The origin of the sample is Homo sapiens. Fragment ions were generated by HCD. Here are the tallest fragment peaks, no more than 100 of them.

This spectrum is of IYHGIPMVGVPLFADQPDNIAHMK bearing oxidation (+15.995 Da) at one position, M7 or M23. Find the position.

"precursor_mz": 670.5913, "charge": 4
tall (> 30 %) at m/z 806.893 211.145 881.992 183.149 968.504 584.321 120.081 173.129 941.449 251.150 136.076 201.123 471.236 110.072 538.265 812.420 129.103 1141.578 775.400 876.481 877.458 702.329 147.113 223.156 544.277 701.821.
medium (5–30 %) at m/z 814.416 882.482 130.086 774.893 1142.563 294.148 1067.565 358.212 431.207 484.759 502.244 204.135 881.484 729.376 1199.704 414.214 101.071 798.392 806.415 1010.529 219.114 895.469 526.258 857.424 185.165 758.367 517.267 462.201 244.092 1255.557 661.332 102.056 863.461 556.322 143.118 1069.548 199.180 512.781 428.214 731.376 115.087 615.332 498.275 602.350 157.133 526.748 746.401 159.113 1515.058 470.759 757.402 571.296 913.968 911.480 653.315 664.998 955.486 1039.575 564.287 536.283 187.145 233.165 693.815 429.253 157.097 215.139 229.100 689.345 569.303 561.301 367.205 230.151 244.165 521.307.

Take y14 2+ at 806.893, y8 at 941.449 and b9 at 968.504: this evidence fits M23 and not M7. The position is M23, as in IYHGIPMVGVPLFADQPDNIAHM(ox)K.

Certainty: confident, 99%
Labelled peaks:
mz,ion
101.071,Imm-Q
110.072,Imm-H
120.081,Imm-F
129.103,y1-H2O
130.086,y1-NH3
136.076,Imm-Y
147.113,y1
157.097,int. VG
183.149,int. IP-CO
211.145,int. IP
219.114,int. FA
229.100,int. PM
230.151,y2-CH4SO
244.092,int. DQ
294.148,y2
358.212,int. PLF
414.214,b3
429.253,int. PLFA
431.207,y3
462.201,int. FADQ
471.236,b4
484.759,b9 2+
502.244,y4
526.258,y9-H2O 2+
526.748,y9-NH3 2+
538.265,y14 3+
544.277,int. PLFAD
556.322,a5
584.321,b5
615.332,y5
701.821,y12 2+
702.329,y12 2+ isotope
729.376,y6
758.367,y13 2+
774.893,y14-CH4SO 2+
775.400,y14-CH4SO 2+ isotope
806.893,y14 2+
812.420,b7
877.458,y8-CH4SO
911.480,b8
941.449,y8
968.504,b9
1039.575,a10
1067.565,b10